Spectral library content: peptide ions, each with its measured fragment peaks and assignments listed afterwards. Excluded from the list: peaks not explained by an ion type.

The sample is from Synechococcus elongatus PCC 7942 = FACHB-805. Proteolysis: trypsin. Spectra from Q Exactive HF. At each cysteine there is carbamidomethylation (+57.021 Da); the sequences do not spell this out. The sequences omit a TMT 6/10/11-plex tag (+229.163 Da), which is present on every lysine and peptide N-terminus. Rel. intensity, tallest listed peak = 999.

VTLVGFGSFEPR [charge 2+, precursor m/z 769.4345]
112.087  68 <R-NH3 immonium>
120.081  252 <F immonium>
158.093  115 <y1-NH3>
175.119  309 <y1>
230.171  999 <intact tag>
254.161  24 <y2-H2O>
255.145  174 <y2-NH3>
272.172  544 <y2>
292.129  26 <int(FGS)>
301.244  189 <a1>
329.239  180 <b1>
402.292  22 <a2>
412.276  22 <b2-H2O>
430.287  164 <b2>
515.376  42 <a3>
525.360  30 <b3-H2O>
543.371  149 <b3>
642.440  95 <b4>
699.460  89 <b5>
818.535  23 <a6>
846.532  24 <b6>
896.426  55 <y8>
903.550  27 <b7>
972.572  20 <b8-H2O>
990.582  40 <b8>
995.496  43 <y9>
1108.578  42 <y10>
1209.627  79 <y11>
Probability correct: 0.99

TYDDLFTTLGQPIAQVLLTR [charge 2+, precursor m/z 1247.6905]
120.081  130 <F immonium>
136.076  127 <Y immonium>
158.092  60 <y1-NH3>
171.113  77 <int(LG)>
175.119  410 <y1>
183.149  164 <int(PI-CO)>
197.128  83 <int(TL-H2O)>
200.103  93 <int(AQ)>
211.144  127 <int(PI)>
215.139  69 <int(TL)>
226.119  81 <int(QP)>
228.134  64 <int(QV)>
230.170  999 <intact tag>
282.181  75 <int(PIA)>
299.171  119 <int(LGQ)>
303.223  126 <a1>
331.218  263 <b1>
410.240  152 <int(QPIA)>
466.285  88 <a2>
494.281  108 <b2>
502.334  72 <y4>
509.308  135 <int(PIAQV)>
581.308  75 <a3>
609.308  466 <b3>
622.393  64 <int(PIAQVL)>
724.335  906 <b4>
800.496  67 <y7>
809.425  58 <a5>
837.419  292 <b5>
956.491  114 <a6>
984.489  284 <b6>
1010.634  285 <y9>
1067.526  64 <b7-H2O>
1085.537  82 <b7>
1138.697  57 <y10>
1168.570  86 <b8-H2O>
1186.580  57 <b8>
1195.716  253 <y11>
1299.669  57 <b9>
1308.796  108 <y12>
1356.683  60 <b10>
1409.848  152 <y13>
1484.749  86 <b11>
1510.899  144 <y14>
1511.891  187 <y14 isotope>
1657.959  119 <y15>
1658.971  134 <y15 isotope>
1771.059  129 <y16>
1772.050  172 <y16 isotope>
1886.071  83 <y17>
1887.070  143 <y17 isotope>
Probability correct: 0.99

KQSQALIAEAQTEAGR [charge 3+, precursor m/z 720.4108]
112.087  67 <R-NH3 immonium>
157.134  26 <int(AL-CO)>
158.093  108 <y1-NH3>
172.108  29 <int(QA-CO)>
173.092  31 <int(AE-CO)>
175.119  308 <y1>
183.077  26 <int(AE-H2O)>
185.129  37 <int(AL)>
200.103  43 <int(QA)>
201.087  58 <int(AE)>
215.114  45 <y2-NH3>
230.170  337 <intact tag>
231.098  34 <int(TE)>
232.141  46 <y2>
286.151  46 <y3-NH3>
294.218  44 <b1++>
303.178  214 <y3>
358.247  71 <b2++>
401.763  128 <b3++>
432.220  46 <y4>
456.788  38 <b4-H2O++>
465.793  585 <b4++>
501.311  999 <b5++>
533.268  87 <y5>
557.853  832 <b6++>
587.429  42 <b1>
614.395  311 <b7++>
644.298  29 <y6-NH3>
649.914  200 <b8++>
661.327  70 <y6>
714.438  160 <b9++>
714.738  90 <prec-NH3+++>
732.364  276 <y7>
749.954  65 <b10++>
813.981  26 <b11++>
843.396  28 <y8-H2O>
861.406  195 <y8>
930.579  56 <b4>
932.444  471 <y9>
1001.618  57 <b5>
1045.527  285 <y10>
1114.698  75 <b6>
1158.612  126 <y11>
1229.649  105 <y12>
1444.740  45 <y14>
1572.800  33 <y15>
Probability correct: 0.99

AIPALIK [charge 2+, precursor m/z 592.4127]
230.170  999 <intact tag>
273.212  230 <a1>
282.181  136 <int(IPA)>
301.207  881 <b1>
376.276  680 <y1>
386.297  220 <a2>
395.266  29 <int(IPAL)>
414.291  434 <b2>
489.360  168 <y2>
582.382  67 <b4>
602.444  104 <y3>
673.482  56 <y4>
695.466  76 <b5>
770.534  506 <y5>
883.620  44 <y6>
Probability correct: 0.99